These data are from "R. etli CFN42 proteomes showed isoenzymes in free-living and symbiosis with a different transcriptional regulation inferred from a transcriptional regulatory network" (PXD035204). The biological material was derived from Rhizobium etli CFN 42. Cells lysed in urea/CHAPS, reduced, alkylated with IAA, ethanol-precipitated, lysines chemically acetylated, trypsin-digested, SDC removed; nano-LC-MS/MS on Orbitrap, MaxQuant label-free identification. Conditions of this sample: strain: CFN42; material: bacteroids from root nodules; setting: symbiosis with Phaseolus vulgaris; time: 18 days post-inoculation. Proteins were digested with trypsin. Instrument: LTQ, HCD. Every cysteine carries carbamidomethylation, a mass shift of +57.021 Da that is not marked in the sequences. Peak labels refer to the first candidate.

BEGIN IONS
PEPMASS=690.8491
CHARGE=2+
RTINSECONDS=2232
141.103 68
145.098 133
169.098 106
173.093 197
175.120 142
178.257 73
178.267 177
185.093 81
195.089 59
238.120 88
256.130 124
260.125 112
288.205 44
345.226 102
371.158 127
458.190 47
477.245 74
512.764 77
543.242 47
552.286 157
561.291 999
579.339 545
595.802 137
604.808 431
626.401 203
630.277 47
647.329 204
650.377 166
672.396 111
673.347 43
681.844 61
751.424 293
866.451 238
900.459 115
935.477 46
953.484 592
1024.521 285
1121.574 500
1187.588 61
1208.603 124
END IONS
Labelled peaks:
141.103	int(PA-CO)
145.098	a(2)
169.098	int(PA)
173.093	b(2)
175.120	y(1)
185.093	int(SP)
195.089	int(HG)
238.120	int(ASP-H2O)
256.130	int(ASP)
260.125	b(3)
288.205	y(2)
345.226	y(3)
371.158	int(PASD)
477.245	y(9)²⁺
512.764	y(10)²⁺
543.242	int(PASDTA)
552.286	y(11)-H2O²⁺
561.291	y(11)²⁺
579.339	y(5)
595.802	y(12)-H2O²⁺
604.808	y(12)²⁺
630.277	b(7)
650.377	y(6)
681.844	parent-H2O²⁺
751.424	y(7)
866.451	y(8)
935.477	y(9)-H2O
953.484	y(9)
1024.521	y(10)
1121.574	y(11)
1208.603	y(12)
Suggested sequence: TASPASDTAPHGIR, probability 0.99
Explained intensity: 86%
Termini: one end was not made by the enzyme
Residues whose order the peaks leave open: T1-A2, P10-H11